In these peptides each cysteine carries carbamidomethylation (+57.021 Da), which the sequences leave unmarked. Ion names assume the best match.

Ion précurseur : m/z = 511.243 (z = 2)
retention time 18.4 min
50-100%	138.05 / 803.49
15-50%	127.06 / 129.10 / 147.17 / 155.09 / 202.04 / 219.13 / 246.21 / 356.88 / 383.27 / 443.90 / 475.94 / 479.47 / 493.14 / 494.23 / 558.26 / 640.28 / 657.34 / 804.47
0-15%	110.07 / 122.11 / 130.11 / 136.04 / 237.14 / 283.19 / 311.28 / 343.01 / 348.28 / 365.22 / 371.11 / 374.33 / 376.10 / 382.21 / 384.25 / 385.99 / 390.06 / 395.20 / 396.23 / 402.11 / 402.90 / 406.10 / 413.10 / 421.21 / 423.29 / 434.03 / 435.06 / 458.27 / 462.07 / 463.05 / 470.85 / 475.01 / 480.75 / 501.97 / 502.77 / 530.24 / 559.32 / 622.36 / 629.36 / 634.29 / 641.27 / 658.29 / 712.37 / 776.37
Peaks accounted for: 110.07 = immonium H | 129.10 = y1-H2O | 136.04 = immonium Y | 147.17 = y1 | 219.13 = b2 | 246.21 = y2 | 365.22 = y3-H2O | 382.21 = b3 | 383.27 = y3 | 384.25 = y3 13C | 475.94 = y7^2 | 493.14 = b4-H2O | 640.28 = y5 | 641.27 = y5 13C | 776.37 = b6 | 803.49 = y6 | 804.47 = y6 13C
Rank 1: AM[Oxidation]YEQHVK (confidence 99%)
Modified residues: oxidation on M2; Explained intensity: 38%; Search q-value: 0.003; From protein: Uncharacterized protein (30M24.380, Q586P5); Protein positions: 698-705; Precursor neutral mass: 1020.471 Da

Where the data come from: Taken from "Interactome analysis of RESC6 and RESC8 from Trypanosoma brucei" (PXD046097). The sample was obtained from Trypanosoma brucei. The study asks how the organizer protein RESC14 shapes protein interactions within the RNA editing substrate binding complex in Trypanosoma brucei mitochondria. RESC6 and RESC8 were TurboID-tagged in a RESC14 RNAi background, biotinylated mitochondrial proteins were pulled down with streptavidin, and the parental 29-13 cells served as the negative control. Conditions of this sample: strain: procyclic form 29-13; material: mitochondrial extract; extract: streptavidin pulldown of biotinylated proteins; genotype: RESC6-TurboID, RESC14 RNAi. Proteolysis: trypsin. Acquisition details: instrument Orbitrap Fusion Lumos, fragmentation HCD. Low-resolution MS/MS; allow 0.5 m/z on fragment masses.